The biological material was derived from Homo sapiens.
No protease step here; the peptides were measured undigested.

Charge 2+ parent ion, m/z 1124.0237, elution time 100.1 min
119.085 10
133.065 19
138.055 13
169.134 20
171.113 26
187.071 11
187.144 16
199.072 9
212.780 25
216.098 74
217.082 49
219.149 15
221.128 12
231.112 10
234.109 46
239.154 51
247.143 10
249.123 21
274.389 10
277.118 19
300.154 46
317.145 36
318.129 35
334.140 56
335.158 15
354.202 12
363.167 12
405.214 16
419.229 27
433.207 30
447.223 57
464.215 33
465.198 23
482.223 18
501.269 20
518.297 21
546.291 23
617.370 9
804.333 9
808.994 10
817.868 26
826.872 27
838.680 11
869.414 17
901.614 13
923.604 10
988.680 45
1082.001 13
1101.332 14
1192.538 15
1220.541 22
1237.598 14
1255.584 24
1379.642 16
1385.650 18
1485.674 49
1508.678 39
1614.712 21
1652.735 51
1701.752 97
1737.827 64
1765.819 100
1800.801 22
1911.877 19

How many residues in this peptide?
21 residues long.

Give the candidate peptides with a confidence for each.
1. LGEFVSETESRGSESGIFTNT	99%

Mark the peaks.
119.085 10 unassigned
133.065 19 unassigned
138.055 13 unassigned
169.134 20 unassigned
171.113 26 b2
187.071 11 internal GE
187.144 16 unassigned
199.072 9 unassigned
212.780 25 unassigned
216.098 74 y2-H2O
217.082 49 y2-NH3
219.149 15 internal FV-CO
221.128 12 internal FT-CO
231.112 10 internal FT-H2O
234.109 46 y2
239.154 51 unassigned
247.143 10 internal FV
249.123 21 internal FT
274.389 10 unassigned
277.118 19 internal EF
300.154 46 b3
317.145 36 y3-H2O
318.129 35 y3-NH3
334.140 56 internal GEF
335.158 15 y3
354.202 12 unassigned
363.167 12 internal FTN
405.214 16 internal SGIF
419.229 27 a4
433.207 30 internal GEFV
447.223 57 b4
464.215 33 y4-H2O
465.198 23 y4-NH3
482.223 18 y4
501.269 20 unassigned
518.297 21 a5
546.291 23 b5
617.370 9 unassigned
804.333 9 unassigned
808.994 10 unassigned
817.868 26 b16-H2O(2+)
826.872 27 b16(2+)
838.680 11 unassigned
869.414 17 unassigned
901.614 13 unassigned
923.604 10 unassigned
988.680 45 unassigned
1082.001 13 unassigned
1101.332 14 unassigned
1192.538 15 unassigned
1220.541 22 unassigned
1237.598 14 unassigned
1255.584 24 y12
1379.642 16 b13
1385.650 18 unassigned
1485.674 49 y14
1508.678 39 b14
1614.712 21 y15
1652.735 51 b16
1701.752 97 y16
1737.827 64 a17
1765.819 100 b17
1800.801 22 y17
1911.877 19 unassigned